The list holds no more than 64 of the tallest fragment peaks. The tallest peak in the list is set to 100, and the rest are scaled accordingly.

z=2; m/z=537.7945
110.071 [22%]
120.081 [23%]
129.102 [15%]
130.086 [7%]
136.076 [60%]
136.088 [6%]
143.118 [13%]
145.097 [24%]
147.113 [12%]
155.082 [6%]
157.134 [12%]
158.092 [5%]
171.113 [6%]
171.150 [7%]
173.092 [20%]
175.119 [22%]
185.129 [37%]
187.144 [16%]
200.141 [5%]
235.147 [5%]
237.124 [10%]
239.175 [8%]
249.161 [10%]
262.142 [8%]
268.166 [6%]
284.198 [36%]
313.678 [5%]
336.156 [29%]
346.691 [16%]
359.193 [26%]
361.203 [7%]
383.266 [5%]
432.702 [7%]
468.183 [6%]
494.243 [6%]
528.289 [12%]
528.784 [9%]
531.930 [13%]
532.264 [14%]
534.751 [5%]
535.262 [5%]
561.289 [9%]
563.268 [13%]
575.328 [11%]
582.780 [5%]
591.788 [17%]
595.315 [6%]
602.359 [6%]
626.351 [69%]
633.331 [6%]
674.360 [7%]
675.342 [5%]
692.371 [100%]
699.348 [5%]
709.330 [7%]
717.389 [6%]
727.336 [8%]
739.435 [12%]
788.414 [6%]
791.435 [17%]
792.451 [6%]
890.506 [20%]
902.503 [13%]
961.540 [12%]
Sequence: TAYIPGLPDK
Reliability: confident, 99%
Calculated monoisotopic mass: 1073.5757 Da; Bonds covered: 6 of 9
Explained peaks:
129.10: y1-H2O
130.09: y1-NH3
136.08: imm. Y
145.10: a2
147.11: y1
155.08: b2-H2O
173.09: b2
262.14: y2
268.17: int(IPG)
313.68: y6 2+
336.16: b3
359.19: y3
626.35: y6
739.44: y7
902.50: y8

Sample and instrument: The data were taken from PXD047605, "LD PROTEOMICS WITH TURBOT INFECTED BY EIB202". The sample derives from Scophthalmus maximus. Experimental condition: material: liver lipid droplets; time: 48 hours post-injection; treatment: PBS injection (control). The protein sample was treated with trypsin for digestion. The peptide ions were fragmented by HCD; the mass spectrometer was Q Exactive HF.